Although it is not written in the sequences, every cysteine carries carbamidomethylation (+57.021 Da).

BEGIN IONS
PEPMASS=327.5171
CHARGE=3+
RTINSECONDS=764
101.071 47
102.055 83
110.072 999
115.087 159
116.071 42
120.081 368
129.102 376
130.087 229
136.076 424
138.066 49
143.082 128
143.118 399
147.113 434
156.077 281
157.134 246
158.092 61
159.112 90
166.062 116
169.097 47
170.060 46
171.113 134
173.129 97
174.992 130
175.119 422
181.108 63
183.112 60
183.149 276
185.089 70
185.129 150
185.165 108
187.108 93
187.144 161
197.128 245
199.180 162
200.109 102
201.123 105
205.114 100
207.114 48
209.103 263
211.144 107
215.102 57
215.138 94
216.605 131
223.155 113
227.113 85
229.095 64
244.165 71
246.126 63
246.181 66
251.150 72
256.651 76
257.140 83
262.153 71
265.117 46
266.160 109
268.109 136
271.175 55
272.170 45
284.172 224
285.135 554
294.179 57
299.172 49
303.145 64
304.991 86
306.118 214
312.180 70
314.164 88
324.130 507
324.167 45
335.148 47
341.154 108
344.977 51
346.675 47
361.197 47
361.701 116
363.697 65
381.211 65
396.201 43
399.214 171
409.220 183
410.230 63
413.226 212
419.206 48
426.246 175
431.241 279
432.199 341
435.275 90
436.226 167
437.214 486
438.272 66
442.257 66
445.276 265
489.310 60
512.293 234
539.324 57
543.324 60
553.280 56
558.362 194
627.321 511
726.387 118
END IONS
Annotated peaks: 147.11 [y1 +K]; 284.17 [y2 +H]; 431.24 [y3 +F]; 209.10 [b2 +HA]; 324.13 [b3 +D]; 437.21 [b4 +I]; 129.10 [y1-H2O]; 130.09 [y1-NH3]; 266.16 [y2-H2O]; 306.12 [b3-H2O]; 419.21 [b4-H2O]; 181.11 [a2]; 409.22 [a4]; 110.07 [imm(H)]; 120.08 [imm(F)]
Top hit: HADIIFHK
Posterior probability: 99%
Lower-ranked matches: nothing close
Calculated monoisotopic mass: 979.5240 Da
Precursor mass error: +5.6 ppm
Intensity explained: 31%
Observed mass: 979.529 Da
Probable second peptide in the scan: LAAVDVTHR [z=3] - 175.12 [y1]; 185.13 [b2]; 312.18 [y2]; 413.23 [y3]; 512.29 [y4]; 627.32 [y5]; 726.39 [y6]

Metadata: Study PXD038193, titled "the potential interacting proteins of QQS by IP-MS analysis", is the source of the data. Species of origin: Arabidopsis thaliana. Conditions of this sample: material: anthers; time: flower stage 12-15; genotype: wild type; extract: anti-FLAG immunoprecipitation. For digestion, trypsin was used. These are HCD spectra acquired on LTQ.